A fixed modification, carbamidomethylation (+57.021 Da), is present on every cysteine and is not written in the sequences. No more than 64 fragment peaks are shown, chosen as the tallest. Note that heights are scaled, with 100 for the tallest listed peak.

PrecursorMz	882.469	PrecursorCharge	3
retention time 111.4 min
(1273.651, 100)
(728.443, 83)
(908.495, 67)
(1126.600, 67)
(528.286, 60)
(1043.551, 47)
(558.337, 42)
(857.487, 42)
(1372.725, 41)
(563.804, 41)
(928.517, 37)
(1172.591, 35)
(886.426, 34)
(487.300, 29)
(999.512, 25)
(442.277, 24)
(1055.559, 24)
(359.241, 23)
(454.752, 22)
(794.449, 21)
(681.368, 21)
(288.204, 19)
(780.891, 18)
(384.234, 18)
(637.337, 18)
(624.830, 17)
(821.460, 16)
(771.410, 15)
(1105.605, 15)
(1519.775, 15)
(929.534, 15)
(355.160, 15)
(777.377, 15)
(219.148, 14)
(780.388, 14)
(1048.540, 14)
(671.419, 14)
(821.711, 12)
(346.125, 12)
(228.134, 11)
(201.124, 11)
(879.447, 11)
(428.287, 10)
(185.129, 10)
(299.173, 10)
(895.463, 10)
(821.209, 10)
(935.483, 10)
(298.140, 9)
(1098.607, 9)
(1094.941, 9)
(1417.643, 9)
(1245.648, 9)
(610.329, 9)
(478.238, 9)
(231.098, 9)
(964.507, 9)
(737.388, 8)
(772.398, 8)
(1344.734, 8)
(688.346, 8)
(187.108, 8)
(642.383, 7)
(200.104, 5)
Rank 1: RVQPEALNFAFVTEDAEGLAQALR
Conf.: fairly confident, 90%
PTMs: none
Matched intensity: 75%
Bonds covered: 19 of 23
Taxon: Myxococcus xanthus
Peak identities: 1273.651 b11, 728.443 y7, 908.495 b8, 1126.600 b10, 528.286 b9++, 1043.551 y10, 558.337 y5, 857.487 y8, 1372.725 b12, 563.804 b10++, 928.517 y9, 1172.591 y11, 886.426 b16-NH3++, 487.300 y4, 1055.559 b9, 359.241 y3, 454.752 b8++, 794.449 b7, 681.368 b6, 288.204 y2, 384.234 b3, 637.337 b11++, 1519.775 y14, 355.160 int. QPE, 671.419 y6, 346.125 int. TED, 228.134 int. VQ, 201.124 int. VT, 185.129 int. AL, 299.173 int. ALN, 298.140 int. PEA, 1098.607 a10, 610.329 b5, 231.098 int. TE, 737.388 b13++, 1344.734 a12, 200.104 int. AQ

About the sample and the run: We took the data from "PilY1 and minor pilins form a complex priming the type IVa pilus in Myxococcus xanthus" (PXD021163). Sample origin: Myxococcus xanthus DK 1622. The protein sample was treated with trypsin for digestion. The peptides were measured on Q Exactive.